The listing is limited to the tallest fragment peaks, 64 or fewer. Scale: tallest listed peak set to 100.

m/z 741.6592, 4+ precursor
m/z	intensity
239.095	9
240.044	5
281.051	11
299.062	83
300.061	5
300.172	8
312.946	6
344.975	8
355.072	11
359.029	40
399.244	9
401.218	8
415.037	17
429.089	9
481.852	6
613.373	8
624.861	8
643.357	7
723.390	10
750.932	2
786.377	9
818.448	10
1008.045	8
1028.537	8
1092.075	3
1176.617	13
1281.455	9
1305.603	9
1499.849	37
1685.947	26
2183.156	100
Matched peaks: y11^2 at 643.357 | y13 +TI at 1499.849 | y14 +W at 1685.947 | y17^2 +NNT at 1008.045 | y19 +PA at 2183.156 | y19^2 at 1092.075 | b3 +LVW at 399.244 | b5 +LT at 613.373 | WLT internal at 401.218
Peptide call: LVWLTPAPANNTWTIAIRQDIAEKNK
Reliability: 90%
Close rivals: none found
Modified residues: none | Molecular formula: C135H215N37O38 | Share of listed intensity explained: 41% | Observed mass: 2962.608 Da | Residues the ladder does not order: L1-W3, L4-T5, P6-A7, P8-A9, N10-T12, T14-I15, A16-K26

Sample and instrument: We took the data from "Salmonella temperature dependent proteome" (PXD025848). Taxon: Salmonella enterica subsp. enterica serovar Typhimurium str. 14028S. Sample details: strain: 14028s (NCTC 12023); genotype: wild type; material: whole cell lysate; treatment: growth temperature 20 °C; medium: LB medium. The protease here was trypsin. Measurements were performed with Q Exactive as the instrument.